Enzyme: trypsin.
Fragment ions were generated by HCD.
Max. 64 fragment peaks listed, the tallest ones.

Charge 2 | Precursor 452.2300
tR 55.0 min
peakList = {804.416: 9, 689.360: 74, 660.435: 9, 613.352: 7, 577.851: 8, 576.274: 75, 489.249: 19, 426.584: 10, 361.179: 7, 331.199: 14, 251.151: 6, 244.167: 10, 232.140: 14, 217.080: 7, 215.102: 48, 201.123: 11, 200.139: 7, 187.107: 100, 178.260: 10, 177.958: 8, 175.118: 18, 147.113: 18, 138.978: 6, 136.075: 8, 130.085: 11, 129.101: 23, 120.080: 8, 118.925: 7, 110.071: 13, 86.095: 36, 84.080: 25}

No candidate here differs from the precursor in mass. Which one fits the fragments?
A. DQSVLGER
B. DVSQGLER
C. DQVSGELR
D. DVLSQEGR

D fits best.

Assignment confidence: near certain
Marked peaks: 187.107 (a2), 576.274 (y5), 689.360 (y6), 215.102 (b2), 86.095 (imm. L/I), 489.249 (y4), 175.118 (y1), 232.140 (y2), 201.123 (int(LS)), 361.179 (y3)